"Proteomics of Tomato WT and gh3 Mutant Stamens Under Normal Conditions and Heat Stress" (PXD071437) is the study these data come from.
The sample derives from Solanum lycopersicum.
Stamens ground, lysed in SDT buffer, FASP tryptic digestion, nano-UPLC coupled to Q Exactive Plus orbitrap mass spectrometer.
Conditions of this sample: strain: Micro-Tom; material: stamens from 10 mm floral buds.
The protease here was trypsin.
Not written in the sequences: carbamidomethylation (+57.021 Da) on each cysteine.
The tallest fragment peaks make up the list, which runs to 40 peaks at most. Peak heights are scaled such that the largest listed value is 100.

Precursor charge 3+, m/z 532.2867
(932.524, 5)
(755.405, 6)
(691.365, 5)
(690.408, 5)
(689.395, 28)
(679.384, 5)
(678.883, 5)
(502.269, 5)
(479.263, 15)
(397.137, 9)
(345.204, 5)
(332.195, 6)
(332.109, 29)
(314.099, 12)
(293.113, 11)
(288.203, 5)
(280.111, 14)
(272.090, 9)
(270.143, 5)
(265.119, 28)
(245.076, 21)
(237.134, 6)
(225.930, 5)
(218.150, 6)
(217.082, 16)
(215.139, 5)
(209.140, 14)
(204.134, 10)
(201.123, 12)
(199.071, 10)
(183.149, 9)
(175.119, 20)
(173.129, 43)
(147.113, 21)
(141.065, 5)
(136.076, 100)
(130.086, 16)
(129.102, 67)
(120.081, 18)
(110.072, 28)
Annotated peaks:
- 136.08: immonium Y
- 129.10: y1-18
- 265.12: a2
- 689.40: y6
- 147.11: y1
- 120.08: immonium F
- 130.09: y1-17
- 479.26: y4
- 201.12: y2-17
- 293.11: b2
- 218.15: y2
- 332.20: y3
- 345.20: y6^2
- 932.52: y8
First choice: YEELKKDPIFNAK
Probability correct: 99%
Not ruled out: none close
Modifications: none
Calculated monoisotopic mass: 1593.8403 Da
Error: -1.2 ppm
Intensity explained: 53%
Bond coverage: 7 of 12
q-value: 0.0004
Protein match: Sulfotransferase (LOC101261603, A0A3Q7FSP7)
Position in protein: 217-229
Precursor neutral mass: 1593.838 Da
Residues whose order the peaks leave open: Y1-E2, E3-K5, K6-D7, P8-I9